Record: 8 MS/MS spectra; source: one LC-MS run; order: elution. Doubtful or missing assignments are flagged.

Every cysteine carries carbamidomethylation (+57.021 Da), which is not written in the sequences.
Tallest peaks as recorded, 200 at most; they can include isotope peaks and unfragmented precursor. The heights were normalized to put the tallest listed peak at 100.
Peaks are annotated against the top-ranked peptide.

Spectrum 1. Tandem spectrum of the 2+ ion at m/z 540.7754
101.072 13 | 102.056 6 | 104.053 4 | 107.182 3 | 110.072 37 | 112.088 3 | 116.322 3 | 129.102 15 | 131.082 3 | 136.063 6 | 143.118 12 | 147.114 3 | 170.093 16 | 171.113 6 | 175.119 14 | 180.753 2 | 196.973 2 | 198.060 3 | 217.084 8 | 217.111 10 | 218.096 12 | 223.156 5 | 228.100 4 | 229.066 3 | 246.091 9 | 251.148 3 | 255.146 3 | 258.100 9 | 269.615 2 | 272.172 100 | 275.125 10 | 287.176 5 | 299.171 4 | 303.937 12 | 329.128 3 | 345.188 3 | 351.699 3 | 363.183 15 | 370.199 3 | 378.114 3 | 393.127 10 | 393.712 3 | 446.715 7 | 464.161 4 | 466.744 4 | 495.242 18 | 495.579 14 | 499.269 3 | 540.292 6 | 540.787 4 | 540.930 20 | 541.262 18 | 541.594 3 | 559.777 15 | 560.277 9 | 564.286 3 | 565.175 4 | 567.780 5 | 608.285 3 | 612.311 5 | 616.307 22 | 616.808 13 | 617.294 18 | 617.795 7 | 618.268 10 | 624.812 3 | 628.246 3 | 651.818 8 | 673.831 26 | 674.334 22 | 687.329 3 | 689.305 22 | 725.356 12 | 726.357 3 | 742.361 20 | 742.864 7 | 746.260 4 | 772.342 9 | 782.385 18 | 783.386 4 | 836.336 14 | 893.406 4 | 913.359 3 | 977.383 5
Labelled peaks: nothing assigned
Likeliest peptide: no reliable match
Some peaks fit a peptide that may have been co-isolated: NMM[Oxidation]AACDPR, 2+, precursor 541.22. Ions: y1 175.119, b2 246.091, y2 272.172, b3 393.127, b4 464.161, y5 618.268, y6 689.305, y7 836.336

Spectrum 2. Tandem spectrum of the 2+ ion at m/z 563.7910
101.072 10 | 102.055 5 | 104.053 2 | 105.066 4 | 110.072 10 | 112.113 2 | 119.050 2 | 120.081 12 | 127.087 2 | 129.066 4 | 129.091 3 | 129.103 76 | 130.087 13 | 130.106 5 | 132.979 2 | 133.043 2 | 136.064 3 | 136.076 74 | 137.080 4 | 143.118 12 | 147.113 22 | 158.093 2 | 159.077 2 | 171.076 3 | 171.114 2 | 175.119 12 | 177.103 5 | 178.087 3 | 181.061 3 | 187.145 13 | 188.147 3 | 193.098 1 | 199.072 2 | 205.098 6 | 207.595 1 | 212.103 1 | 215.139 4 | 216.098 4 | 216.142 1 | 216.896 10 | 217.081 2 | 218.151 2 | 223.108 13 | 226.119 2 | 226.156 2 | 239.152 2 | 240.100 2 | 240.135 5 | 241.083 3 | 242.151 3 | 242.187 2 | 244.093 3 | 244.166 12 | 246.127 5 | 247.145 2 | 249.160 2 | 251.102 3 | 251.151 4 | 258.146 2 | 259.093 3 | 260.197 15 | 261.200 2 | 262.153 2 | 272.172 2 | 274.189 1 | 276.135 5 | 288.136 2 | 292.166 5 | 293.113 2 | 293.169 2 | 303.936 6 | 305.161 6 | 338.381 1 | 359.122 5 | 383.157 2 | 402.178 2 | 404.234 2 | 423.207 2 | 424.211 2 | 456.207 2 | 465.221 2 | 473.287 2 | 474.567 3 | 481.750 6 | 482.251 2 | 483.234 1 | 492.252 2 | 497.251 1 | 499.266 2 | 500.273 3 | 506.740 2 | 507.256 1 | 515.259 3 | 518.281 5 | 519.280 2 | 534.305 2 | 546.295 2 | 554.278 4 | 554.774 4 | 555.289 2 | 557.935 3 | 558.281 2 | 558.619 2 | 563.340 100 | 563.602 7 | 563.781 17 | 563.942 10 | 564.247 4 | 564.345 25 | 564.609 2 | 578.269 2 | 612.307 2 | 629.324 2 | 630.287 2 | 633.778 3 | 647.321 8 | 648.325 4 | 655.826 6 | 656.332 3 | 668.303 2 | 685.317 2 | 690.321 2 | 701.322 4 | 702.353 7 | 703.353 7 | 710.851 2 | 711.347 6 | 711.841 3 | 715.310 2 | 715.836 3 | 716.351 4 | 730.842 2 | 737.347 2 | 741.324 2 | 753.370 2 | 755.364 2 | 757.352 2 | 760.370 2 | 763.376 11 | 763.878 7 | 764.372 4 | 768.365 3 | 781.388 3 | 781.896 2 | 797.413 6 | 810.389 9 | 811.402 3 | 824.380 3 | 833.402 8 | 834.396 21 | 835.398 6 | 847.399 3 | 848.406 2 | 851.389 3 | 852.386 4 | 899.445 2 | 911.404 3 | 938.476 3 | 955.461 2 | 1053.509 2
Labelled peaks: nothing assigned
Likeliest peptide: not identified
Some peaks fit a peptide that may have been co-isolated: YSQKEDKYEEEIK, 3+, precursor 563.60. Ions: y1 147.113, b2 251.102, y2 260.197, b4 507.256, y4 518.281, y5 647.321, y6 810.389, y7 938.476, y8 1053.509

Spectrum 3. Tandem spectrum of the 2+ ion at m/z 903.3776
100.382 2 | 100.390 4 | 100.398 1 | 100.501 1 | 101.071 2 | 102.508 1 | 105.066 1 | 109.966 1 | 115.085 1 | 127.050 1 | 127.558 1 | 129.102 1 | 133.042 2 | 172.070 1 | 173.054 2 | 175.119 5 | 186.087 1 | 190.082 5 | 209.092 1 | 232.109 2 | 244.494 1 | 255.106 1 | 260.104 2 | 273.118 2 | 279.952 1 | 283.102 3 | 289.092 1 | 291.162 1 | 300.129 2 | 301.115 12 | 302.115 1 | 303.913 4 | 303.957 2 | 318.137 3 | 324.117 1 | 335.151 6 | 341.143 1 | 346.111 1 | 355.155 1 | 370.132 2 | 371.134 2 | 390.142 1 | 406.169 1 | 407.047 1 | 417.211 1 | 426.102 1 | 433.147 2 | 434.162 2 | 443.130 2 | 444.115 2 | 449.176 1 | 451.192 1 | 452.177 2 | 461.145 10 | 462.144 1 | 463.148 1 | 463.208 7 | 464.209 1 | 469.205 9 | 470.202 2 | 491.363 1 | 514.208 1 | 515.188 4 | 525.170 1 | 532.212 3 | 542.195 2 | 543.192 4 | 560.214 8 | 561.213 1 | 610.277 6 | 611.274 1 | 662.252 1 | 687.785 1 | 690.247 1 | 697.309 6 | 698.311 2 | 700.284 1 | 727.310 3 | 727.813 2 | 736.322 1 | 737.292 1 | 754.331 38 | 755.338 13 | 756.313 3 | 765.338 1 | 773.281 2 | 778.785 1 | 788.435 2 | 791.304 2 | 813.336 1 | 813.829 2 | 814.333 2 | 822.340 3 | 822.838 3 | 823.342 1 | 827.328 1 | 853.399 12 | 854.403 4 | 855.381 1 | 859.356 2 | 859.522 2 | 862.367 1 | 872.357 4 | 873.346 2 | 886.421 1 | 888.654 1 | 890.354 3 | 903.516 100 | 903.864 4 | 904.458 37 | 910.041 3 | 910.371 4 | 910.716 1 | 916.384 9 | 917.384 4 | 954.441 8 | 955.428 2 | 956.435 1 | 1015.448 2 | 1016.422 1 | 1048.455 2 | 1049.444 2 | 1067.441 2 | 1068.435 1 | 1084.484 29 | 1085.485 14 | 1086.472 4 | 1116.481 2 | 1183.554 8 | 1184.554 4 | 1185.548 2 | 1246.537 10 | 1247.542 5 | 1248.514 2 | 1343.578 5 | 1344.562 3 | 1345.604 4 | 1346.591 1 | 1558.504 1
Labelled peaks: nothing assigned
Likeliest peptide: no peptide assigned

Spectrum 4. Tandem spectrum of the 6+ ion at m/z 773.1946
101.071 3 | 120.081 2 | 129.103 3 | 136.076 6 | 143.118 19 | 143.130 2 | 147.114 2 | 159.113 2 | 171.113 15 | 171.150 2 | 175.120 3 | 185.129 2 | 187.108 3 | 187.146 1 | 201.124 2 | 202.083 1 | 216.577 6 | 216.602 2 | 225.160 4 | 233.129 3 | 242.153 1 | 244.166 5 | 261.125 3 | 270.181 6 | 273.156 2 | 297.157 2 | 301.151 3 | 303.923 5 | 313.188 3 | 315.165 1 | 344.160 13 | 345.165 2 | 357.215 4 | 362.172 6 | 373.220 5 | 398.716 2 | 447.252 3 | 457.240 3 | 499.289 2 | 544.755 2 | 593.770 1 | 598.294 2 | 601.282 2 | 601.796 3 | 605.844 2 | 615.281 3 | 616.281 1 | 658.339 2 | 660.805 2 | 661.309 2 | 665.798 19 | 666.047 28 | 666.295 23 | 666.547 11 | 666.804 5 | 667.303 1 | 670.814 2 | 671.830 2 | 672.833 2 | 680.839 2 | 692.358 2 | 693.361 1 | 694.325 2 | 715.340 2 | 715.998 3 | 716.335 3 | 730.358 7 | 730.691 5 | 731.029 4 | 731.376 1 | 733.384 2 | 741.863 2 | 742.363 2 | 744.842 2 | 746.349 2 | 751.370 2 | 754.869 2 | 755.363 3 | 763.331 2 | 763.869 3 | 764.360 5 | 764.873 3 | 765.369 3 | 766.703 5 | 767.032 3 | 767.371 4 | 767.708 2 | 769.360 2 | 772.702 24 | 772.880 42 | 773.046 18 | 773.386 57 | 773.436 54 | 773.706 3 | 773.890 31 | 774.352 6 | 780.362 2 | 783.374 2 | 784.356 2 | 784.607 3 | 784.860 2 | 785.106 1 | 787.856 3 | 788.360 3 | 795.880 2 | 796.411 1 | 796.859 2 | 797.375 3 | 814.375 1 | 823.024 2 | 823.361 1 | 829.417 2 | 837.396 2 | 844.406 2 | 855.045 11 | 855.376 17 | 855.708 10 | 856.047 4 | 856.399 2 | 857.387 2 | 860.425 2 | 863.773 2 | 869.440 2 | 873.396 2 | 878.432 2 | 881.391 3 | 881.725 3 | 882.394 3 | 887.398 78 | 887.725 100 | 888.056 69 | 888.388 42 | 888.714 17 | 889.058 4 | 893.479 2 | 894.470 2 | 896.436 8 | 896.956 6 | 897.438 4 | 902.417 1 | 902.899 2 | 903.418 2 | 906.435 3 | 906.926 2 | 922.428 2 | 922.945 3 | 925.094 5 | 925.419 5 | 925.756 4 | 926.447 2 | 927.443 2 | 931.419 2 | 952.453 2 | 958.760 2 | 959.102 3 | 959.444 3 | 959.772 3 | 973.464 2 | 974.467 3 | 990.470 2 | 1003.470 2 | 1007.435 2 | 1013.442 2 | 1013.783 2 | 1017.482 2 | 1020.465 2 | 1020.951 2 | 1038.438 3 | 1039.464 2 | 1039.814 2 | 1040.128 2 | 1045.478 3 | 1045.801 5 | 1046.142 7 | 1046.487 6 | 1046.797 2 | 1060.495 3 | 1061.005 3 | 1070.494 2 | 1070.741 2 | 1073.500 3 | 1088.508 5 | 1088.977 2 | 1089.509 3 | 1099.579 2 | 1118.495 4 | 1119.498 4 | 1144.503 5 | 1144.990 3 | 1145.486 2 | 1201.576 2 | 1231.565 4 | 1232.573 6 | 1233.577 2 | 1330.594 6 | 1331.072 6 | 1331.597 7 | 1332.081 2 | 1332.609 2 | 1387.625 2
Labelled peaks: nothing assigned
Likeliest peptide: not identified

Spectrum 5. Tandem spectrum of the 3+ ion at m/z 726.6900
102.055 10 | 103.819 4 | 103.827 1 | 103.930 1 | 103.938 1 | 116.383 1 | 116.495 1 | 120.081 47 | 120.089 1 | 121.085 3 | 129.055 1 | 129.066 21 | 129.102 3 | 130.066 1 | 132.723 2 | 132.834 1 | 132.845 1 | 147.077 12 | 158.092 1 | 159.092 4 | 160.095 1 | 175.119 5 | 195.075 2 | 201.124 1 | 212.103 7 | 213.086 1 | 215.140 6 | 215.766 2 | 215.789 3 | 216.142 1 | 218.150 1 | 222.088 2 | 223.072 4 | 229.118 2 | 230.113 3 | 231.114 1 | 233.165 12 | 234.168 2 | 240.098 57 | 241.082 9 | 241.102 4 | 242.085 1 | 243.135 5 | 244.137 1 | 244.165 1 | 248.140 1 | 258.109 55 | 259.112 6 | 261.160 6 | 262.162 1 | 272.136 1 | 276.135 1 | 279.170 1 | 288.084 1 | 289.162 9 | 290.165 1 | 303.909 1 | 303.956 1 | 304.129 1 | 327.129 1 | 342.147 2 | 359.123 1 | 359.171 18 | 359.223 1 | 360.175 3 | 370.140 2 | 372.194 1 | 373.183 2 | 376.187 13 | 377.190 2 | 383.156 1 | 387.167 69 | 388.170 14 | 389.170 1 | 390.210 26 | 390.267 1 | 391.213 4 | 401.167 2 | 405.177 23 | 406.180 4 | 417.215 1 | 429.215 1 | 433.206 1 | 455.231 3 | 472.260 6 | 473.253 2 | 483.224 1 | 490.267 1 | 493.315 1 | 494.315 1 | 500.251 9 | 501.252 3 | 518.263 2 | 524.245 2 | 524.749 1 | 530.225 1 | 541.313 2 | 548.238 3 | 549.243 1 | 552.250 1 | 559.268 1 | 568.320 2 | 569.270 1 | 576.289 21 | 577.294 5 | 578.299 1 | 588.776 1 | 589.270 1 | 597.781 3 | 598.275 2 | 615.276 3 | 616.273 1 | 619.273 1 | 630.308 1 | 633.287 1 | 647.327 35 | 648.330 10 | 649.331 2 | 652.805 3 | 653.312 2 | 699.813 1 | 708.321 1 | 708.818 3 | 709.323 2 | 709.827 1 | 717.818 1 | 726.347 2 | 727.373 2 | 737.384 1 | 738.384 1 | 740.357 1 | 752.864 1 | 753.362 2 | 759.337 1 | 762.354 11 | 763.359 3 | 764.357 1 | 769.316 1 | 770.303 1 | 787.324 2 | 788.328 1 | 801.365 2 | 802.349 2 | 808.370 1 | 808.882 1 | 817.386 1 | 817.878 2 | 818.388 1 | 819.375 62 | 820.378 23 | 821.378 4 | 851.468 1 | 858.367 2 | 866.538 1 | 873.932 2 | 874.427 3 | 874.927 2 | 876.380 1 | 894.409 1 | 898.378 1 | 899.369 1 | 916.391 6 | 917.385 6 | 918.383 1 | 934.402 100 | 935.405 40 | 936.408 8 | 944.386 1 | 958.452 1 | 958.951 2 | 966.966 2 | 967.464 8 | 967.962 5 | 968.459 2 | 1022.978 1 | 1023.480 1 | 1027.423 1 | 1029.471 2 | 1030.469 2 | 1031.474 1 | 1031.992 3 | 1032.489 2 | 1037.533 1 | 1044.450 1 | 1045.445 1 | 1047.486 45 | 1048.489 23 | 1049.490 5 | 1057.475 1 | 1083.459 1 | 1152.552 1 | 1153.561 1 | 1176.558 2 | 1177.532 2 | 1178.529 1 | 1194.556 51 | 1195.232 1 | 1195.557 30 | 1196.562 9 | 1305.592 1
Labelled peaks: nothing assigned
Likeliest peptide: unknown
Some peaks fit a peptide that may have been co-isolated: EQFLDGDAWTNR, 2+, precursor 726.33. Ions: y1 175.119, b2 258.109, y2 289.162, y3 390.210, b3 405.177, b4 518.263, y4 576.289, b5 633.287, y5 647.327, y6 762.354, y7 819.375, b8 876.380, y8 934.402, y9 1047.486, y10 1194.556

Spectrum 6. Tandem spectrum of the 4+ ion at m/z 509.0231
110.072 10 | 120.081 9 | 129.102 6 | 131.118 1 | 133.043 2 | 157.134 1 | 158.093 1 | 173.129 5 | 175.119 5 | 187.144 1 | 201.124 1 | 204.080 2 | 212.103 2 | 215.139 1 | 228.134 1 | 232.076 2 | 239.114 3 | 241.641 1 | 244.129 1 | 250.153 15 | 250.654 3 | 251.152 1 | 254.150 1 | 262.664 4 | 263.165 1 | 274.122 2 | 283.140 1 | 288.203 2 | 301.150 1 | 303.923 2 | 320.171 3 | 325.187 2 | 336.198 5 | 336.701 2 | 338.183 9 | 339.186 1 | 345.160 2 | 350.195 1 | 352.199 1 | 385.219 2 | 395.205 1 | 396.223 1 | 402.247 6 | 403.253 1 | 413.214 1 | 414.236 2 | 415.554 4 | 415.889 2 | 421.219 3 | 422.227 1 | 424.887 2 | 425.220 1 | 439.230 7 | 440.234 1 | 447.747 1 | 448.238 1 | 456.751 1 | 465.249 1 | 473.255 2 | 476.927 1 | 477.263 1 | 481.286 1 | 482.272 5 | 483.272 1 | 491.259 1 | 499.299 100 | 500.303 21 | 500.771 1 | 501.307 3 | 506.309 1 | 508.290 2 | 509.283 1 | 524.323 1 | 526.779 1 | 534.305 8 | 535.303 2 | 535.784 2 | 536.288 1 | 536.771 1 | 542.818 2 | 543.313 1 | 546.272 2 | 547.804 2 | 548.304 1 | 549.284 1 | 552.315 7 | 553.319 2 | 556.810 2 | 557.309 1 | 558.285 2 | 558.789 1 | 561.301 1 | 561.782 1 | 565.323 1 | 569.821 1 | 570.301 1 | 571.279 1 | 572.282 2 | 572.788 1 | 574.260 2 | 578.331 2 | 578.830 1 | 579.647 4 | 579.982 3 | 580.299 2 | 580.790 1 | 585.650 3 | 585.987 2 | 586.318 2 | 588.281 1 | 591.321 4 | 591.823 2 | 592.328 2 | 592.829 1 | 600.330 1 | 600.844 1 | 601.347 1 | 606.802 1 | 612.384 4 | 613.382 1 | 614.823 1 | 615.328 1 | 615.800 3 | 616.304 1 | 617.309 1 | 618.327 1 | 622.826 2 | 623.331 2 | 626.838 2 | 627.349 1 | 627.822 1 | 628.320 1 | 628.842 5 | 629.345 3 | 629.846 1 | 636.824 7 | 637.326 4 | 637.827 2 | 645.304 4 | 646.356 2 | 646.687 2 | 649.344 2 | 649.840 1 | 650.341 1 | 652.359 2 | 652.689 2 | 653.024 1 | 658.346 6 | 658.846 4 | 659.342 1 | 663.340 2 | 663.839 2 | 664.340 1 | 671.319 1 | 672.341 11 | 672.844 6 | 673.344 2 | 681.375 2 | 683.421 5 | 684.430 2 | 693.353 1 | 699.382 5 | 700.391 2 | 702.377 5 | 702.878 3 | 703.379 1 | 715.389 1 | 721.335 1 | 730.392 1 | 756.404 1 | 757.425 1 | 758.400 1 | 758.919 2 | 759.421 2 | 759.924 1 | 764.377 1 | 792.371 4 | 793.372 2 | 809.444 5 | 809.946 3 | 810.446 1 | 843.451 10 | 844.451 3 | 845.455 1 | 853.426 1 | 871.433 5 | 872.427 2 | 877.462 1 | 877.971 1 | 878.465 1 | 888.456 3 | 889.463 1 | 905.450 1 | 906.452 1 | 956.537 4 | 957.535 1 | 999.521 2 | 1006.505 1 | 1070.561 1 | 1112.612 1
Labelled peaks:
ion	m/z
y1	175.119
y2	288.203
y4	506.309
b2	201.124
b3	338.183
b7++	421.219
y1-NH3	158.093
b3-H2O	320.171
a2	173.129
imm H	110.072
imm F	120.081
b3 iso1	339.186
Likeliest peptide: LSHKEVM[Oxidation]QKMGELFALR
Probability: 0.25
Close rivals: LSHKEVMQKM[Oxidation]GELFALR - 0.05

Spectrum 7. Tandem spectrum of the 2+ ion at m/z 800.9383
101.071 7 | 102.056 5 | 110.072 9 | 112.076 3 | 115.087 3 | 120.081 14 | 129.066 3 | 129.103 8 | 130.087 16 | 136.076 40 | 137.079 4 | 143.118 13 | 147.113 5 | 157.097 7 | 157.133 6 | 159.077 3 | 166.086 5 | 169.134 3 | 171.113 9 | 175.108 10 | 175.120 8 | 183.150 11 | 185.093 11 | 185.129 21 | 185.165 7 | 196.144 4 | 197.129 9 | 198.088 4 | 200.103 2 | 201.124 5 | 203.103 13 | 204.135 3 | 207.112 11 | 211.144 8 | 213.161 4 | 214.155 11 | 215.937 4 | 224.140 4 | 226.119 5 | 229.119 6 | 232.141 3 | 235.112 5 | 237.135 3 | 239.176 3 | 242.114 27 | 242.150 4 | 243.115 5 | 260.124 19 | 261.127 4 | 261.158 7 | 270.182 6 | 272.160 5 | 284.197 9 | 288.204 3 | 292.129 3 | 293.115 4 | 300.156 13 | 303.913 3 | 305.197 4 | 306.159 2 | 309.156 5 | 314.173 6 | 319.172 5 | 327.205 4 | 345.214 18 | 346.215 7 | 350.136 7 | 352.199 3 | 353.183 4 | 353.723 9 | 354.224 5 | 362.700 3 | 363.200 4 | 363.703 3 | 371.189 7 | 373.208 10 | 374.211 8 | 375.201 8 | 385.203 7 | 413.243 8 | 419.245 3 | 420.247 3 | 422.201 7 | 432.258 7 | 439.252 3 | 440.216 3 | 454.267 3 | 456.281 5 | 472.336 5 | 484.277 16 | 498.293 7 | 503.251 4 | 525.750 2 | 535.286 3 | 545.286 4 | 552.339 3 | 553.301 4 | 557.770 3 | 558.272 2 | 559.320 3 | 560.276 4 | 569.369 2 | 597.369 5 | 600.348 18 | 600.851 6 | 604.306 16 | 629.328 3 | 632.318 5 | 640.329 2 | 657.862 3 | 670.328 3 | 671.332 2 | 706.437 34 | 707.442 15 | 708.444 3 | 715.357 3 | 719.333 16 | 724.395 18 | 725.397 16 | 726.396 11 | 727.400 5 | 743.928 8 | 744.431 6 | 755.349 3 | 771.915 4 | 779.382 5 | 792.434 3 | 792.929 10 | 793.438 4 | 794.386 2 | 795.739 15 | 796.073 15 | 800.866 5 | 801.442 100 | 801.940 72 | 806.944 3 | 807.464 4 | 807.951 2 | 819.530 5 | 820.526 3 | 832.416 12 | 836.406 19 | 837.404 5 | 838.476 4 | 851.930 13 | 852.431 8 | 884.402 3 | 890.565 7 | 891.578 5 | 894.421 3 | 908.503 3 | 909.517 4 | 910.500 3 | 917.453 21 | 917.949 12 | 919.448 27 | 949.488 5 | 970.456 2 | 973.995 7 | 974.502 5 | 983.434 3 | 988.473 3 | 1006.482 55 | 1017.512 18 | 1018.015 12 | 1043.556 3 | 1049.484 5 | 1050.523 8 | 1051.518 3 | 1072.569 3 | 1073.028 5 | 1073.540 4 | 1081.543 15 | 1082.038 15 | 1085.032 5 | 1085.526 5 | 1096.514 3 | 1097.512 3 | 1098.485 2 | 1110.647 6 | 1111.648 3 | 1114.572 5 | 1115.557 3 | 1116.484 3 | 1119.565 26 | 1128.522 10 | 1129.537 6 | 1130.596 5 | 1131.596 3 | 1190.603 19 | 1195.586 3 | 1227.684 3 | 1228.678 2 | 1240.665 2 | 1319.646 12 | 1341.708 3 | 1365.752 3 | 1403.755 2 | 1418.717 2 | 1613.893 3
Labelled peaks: nothing assigned
Likeliest peptide: unassigned
Some peaks fit a peptide that may have been co-isolated: LAVEALSSLDGDLSGR, 2+, precursor 801.92. Ions: y1 175.120, b2 185.129, y2 232.141, b3 284.197, y3 319.172, b4 413.243, y4 432.258, b5 484.277, y6 604.306, y7 719.333, y8 832.416, y9 919.448, y10 1006.482, y11 1119.565, y12 1190.603, y13 1319.646, y14 1418.717

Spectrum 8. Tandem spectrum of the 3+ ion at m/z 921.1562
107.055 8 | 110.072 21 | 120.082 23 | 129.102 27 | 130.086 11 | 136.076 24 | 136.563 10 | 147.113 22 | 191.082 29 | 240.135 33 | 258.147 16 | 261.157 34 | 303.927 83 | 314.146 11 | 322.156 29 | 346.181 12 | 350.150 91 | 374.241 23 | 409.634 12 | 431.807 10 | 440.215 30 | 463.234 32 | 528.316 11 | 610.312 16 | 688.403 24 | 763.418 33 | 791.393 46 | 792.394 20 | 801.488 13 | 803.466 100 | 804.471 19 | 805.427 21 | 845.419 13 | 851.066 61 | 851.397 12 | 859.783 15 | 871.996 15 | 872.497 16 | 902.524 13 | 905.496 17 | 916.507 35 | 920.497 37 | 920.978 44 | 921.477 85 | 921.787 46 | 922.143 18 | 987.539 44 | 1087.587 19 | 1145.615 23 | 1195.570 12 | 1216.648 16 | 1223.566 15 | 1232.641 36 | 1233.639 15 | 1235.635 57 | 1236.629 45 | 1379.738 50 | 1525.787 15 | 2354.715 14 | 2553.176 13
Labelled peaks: nothing assigned
Likeliest peptide: not identified

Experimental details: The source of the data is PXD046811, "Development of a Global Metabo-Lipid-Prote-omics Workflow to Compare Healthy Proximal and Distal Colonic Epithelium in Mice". The biological material was derived from Mus musculus. Experimental condition: genotype: wild type; health: healthy. The digesting enzyme was trypsin. MS2 spectra: HCD, acquired on Q Exactive HF-X.